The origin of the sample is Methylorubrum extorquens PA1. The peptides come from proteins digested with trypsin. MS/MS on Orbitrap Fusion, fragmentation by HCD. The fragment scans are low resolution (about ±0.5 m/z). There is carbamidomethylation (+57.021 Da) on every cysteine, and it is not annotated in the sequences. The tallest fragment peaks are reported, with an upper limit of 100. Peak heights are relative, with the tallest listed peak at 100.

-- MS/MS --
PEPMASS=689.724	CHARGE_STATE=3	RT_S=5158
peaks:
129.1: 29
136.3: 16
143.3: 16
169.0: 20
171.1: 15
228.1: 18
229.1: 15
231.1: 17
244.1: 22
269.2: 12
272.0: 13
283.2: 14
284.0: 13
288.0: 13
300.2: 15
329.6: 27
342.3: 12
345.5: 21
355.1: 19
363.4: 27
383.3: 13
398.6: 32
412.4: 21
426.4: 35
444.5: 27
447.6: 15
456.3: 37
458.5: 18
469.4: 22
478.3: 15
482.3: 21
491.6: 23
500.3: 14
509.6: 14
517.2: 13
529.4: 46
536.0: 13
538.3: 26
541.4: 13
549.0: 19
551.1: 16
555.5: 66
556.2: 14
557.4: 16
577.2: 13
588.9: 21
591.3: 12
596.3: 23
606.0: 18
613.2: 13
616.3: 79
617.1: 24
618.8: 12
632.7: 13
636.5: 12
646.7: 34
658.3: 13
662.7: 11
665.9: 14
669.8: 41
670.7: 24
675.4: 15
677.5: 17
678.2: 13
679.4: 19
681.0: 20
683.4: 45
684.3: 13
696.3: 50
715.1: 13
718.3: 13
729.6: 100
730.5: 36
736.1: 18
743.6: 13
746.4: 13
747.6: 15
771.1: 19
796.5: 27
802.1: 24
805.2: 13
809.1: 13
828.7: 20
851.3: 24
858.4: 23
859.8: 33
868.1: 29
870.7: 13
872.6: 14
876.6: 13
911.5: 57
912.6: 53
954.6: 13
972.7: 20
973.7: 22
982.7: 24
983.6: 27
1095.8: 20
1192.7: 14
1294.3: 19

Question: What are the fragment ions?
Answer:
458.5: y4
529.4: y5
616.3: y6
729.6: y7
858.4: y8
972.7: y9
636.5: y12++
426.4: b4
555.5: b5
683.4: b6
342.3: b6++
796.5: b7
398.6: b7++
456.3: b8++
982.7: b9
669.8: b12++
538.3: b5-NH3
911.5: b8 or b17++
684.3: b6 M+1
730.5: y7 M+1

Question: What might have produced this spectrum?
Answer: RVVAEQIDALNELSALVAR
Confidence: 0.99
Alternatives: -

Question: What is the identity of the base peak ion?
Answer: You are looking at y7 at m/z 729.6, which corresponds to the last 7 residues (LSALVAR), charge 1+.